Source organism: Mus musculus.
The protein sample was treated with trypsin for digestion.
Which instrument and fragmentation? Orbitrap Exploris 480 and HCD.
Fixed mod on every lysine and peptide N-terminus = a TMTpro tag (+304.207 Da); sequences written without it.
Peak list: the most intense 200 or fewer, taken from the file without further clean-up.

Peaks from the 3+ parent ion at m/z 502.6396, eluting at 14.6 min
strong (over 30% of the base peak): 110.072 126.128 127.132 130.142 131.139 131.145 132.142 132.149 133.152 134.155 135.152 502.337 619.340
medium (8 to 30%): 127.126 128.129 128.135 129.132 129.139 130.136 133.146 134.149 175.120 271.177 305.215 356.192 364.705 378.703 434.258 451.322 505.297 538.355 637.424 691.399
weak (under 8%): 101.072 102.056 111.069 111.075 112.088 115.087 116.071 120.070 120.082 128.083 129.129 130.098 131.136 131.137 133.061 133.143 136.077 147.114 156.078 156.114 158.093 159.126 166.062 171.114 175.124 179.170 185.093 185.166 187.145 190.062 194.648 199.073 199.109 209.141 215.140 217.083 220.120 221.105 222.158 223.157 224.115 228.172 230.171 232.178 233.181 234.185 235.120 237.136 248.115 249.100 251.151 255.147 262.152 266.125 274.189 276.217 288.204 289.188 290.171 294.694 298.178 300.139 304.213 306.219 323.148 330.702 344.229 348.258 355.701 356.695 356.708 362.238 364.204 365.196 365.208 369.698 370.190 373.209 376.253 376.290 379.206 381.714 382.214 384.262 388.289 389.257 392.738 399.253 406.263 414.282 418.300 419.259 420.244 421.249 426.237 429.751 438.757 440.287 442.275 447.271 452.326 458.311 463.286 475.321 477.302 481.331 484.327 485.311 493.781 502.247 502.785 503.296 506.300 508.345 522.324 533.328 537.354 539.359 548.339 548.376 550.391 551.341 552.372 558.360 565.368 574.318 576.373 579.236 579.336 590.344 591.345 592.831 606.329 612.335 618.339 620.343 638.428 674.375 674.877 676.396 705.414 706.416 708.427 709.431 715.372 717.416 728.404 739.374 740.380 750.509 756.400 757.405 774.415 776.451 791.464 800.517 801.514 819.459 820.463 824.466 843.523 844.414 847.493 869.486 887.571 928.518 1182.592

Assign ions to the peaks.
y1 +K (451.322), y2 +S (538.355), y3 +V (637.424), y4 +L (750.509), y5 +H (887.571), b1 +E (434.258), b2 +A (505.297), b3 +N (619.340), b4 +H (756.400), b4^2+ (378.703), b5 +L (869.486), b4-NH3 (739.374), b4-H2O^2+ (369.698), b4-NH3^2+ (370.190), b5-H2O^2+ (426.237), a1 (406.263), a2 (477.302), a3 (591.345), a4 (728.404), internal-HL-CO (223.157), internal-HL (251.151), internal-ANH (323.148), internal-NHL (365.196), immonium E (102.056), immonium H (110.072), cleaved tag (305.215), reporter (126.128), reporter (127.126), reporter (127.132), reporter (128.129), reporter (128.135), reporter (129.129), reporter (129.132), reporter (129.139), reporter (130.136), reporter (130.142), reporter (131.136), reporter (131.137), reporter (131.139), reporter (131.145), reporter (132.142), reporter (132.149), reporter (133.143), reporter (133.146), reporter (133.152), reporter (134.149), reporter (134.155), reporter (135.152), immonium H M+1 (111.075), cleaved tag M+1 (306.219), b4^2+ M+1 (379.206), y1 M+1 (452.326), b2 M+1 (506.300), y2 M+1 (539.359), b3 M+1 (620.343), y3 M+1 (638.428), b4-NH3 M+1 (740.380), b4 M+1 (757.405)

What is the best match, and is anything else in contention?
EANHLVSK
Match confidence: 99%

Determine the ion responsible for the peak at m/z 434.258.
Identity of m/z 434.258: b1 - the first residue (E), charge 1+.

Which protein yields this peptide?
Cytochrome P450 1A2 (Cyp1a2, P00186), residues 167 to 174.

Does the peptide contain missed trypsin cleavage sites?
Missed cleavages: none.

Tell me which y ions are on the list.
y1, y2, y3, y4 and y5.